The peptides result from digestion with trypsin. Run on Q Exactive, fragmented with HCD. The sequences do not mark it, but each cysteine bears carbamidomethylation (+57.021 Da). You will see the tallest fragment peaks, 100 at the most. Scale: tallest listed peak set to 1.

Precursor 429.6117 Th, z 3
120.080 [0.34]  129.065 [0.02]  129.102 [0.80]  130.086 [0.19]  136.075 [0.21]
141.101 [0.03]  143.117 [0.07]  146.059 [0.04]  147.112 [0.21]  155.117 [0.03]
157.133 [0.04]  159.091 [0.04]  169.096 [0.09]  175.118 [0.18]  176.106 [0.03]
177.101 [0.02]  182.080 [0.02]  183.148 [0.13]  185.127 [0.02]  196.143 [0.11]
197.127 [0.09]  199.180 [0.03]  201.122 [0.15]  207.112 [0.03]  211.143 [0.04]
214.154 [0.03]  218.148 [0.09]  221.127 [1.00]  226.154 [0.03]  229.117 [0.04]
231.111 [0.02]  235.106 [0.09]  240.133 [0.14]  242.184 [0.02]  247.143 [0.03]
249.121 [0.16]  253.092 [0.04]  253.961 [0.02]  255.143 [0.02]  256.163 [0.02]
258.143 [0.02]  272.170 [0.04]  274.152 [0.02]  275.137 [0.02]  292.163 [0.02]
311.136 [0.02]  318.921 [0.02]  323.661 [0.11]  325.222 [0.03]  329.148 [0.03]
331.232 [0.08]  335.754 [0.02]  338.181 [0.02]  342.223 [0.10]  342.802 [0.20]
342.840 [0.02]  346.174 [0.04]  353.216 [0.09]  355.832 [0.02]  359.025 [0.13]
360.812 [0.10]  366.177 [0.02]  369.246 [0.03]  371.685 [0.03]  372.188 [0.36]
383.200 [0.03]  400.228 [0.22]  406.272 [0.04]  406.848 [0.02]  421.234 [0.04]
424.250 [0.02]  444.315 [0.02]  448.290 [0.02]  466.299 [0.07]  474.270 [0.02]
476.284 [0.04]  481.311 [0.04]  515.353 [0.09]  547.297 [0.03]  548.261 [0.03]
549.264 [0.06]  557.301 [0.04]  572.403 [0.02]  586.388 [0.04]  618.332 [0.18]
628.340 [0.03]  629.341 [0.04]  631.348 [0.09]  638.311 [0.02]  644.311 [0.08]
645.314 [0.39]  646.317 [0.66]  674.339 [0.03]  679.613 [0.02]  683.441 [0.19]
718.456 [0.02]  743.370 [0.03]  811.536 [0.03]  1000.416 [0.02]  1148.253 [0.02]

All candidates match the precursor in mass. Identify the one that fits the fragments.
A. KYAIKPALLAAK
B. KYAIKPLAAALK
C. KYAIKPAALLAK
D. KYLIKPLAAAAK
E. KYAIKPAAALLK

Choose C, KYAIKPAALLAK. Matched ions (b and y): 10 for A, 9 for B, 12 for C, 3 for D and 10 for E.

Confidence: 0.99
Fragment matches: y1-H2O 129.10 | y1 147.11 | imm. Y 136.08 | y1-NH3 130.09 | y7 683.44 | y2-NH3 201.12 | y7^2+ 342.22 | y2 218.15 | y5 515.35 | y3 331.23 | b3-NH3 346.17 | y6 586.39 | y8^2+ 406.27 | b4 476.28 | y8 811.54 | y4 444.32 | b2-H2O 274.15 | b2-NH3 275.14 | a4 448.29 | b2 292.16